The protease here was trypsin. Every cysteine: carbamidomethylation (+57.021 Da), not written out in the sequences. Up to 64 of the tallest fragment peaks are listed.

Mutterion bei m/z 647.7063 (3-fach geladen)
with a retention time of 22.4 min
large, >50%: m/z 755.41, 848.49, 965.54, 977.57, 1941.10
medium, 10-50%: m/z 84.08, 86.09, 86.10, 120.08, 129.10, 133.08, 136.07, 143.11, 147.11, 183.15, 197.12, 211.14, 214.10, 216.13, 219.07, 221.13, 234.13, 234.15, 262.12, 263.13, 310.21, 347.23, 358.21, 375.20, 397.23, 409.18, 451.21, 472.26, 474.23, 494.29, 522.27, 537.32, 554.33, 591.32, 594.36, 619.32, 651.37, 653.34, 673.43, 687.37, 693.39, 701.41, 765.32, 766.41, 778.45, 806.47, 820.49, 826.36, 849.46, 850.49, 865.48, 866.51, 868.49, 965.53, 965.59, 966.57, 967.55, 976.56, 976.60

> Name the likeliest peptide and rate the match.
GLLNRFFKPLFNFISK 0.99

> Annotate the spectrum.
prec at 1941.10 | b7 at 848.49 | y8 at 965.54 | y6 at 755.41 | y7 at 868.49 | y13-H2O^2 at 820.49 | imm. L/I at 86.10 | b8 at 976.56 | a2 at 143.11 | imm. K-NH3 at 84.08 | b6 at 701.41 | y5-NH3 at 591.32 | b5 at 554.33 | y4 at 494.29 | b9^2 at 537.32 | y1 at 147.11 | internal-PLFNF at 619.32 | internal-LFN at 375.20 | y7-H2O at 850.49 | internal-PLF at 358.21 | internal-PLFN at 472.26 | y2-H2O at 216.13 | y3 at 347.23 | internal-FNF at 409.18 | y2 at 234.15 | internal-LFNF at 522.27

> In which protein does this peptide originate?
Nickel/cobalt efflux system (HG562_02085, A0A1Q2QDZ8, Helicobacter pylori), residues 163 to 178; it is shared, with other genes numbering 5.

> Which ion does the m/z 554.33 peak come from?
m/z 554.33 is b5: the first 5 residues (GLLNR), charge 1+.